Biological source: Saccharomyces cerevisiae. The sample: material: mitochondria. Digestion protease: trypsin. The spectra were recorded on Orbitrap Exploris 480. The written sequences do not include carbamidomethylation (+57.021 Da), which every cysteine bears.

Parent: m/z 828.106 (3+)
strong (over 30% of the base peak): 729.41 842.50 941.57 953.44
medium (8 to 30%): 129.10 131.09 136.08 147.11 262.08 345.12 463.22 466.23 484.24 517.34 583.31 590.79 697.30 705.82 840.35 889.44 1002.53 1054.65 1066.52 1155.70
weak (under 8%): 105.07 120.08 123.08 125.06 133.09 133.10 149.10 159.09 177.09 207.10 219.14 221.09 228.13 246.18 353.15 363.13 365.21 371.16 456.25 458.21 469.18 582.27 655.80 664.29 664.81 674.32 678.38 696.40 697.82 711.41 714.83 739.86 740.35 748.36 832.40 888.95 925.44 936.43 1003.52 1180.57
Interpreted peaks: {"y1 +K": 147.11, "y2 +V": 246.18, "y5 +GTI": 517.34, "y7 +PD": 729.41, "y7^2": 365.21, "y8 +L": 842.50, "y9 +V": 941.57, "y10 +I": 1054.65, "y11 +T": 1155.70, "b2 +YG": 221.09, "b4 +TM[Oxidation]": 469.18, "b7 +KEN": 840.35, "b8 +I": 953.44, "b9 +I": 1066.52, "b10 +N": 1180.57, "b10^2": 590.79, "b12^2 +M[Oxidation]T": 714.83, "y1-18": 129.10, "y7-18": 711.41, "b8-64": 889.44, "b9-64": 1002.53, "b10-17^2": 582.27, "b11-17^2": 655.80, "b12-18^2": 705.82, "a8": 925.44, "int. NI": 228.13, "int. NM[Oxidation]": 262.08, "int. NM[Oxidation]T-18": 345.12, "int. NM[Oxidation]T": 363.13, "int. PDGT": 371.16, "int. PDGTI": 484.24, "int. PDGTIV": 583.31, "immonium Y": 136.08}
Putative peptide: YGTM[Oxidation]KENIINM[Oxidation]TIVLPDGTIVK
Confidence: secure
Modifications: oxidation on M4 and oxidation on M11; Molecular formula: C109H184N26O35S2; Calculated mass: 2481.2859 Da; Intensity explained: 75%; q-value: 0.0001; Source protein: D-lactate dehydrogenase [cytochrome] 1, mitochondrial (DLD1, P32891); Residues: 268-289